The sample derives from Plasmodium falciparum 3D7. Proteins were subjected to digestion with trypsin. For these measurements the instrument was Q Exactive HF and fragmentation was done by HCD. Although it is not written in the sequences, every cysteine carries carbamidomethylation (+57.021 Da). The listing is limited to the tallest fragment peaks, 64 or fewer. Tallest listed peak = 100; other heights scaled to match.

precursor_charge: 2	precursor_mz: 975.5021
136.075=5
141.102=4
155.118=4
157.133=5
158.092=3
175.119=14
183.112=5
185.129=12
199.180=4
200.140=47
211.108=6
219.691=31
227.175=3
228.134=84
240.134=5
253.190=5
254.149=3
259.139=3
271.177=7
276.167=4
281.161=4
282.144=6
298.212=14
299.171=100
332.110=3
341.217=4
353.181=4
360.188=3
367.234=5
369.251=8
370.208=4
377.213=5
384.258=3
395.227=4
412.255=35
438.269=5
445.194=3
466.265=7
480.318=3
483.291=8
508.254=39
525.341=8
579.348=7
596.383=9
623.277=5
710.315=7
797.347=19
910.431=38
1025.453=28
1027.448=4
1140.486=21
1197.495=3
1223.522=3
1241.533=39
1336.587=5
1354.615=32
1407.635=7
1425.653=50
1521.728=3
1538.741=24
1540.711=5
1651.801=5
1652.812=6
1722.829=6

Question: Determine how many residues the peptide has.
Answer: 18 residues.

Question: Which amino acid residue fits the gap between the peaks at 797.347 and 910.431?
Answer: Between the peaks lies a gap of 113.084, matching leucine or isoleucine (L/I), for which the residue mass is 113.084.

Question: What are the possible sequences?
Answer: NIALIALTDDISSDMTTR
Probability correct: 0.99

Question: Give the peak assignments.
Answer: 299.171 b3, 228.134 b2, 1425.653 y13, 200.140 a2, 1241.533 y11, 508.254 y4, 910.431 y8, 412.255 b4, 1354.615 y12, 1025.453 y9, 1538.741 y14, 1140.486 y10, 797.347 y7, 175.119 y1, 298.212 int(IAL), 185.129 int(IA), 596.383 b6, 525.341 b5, 369.251 int(ALIA), 710.315 y6, 1407.635 y13-H2O, 271.177 a3, 579.348 b6-NH3, 282.144 b3-NH3, 211.108 b2-NH3, 377.213 y3, 157.133 int(IA-CO), 623.277 y5, 395.227 b4-NH3, 199.180 int(LI-CO), 276.167 y2, 281.161 b3-H2O, 445.194 int(LTDD), 332.110 int(TDD), 158.092 y1-NH3, 227.175 int(LI), 384.258 a4, 1223.522 y11-H2O, 360.188 y3-NH3, 259.139 y2-NH3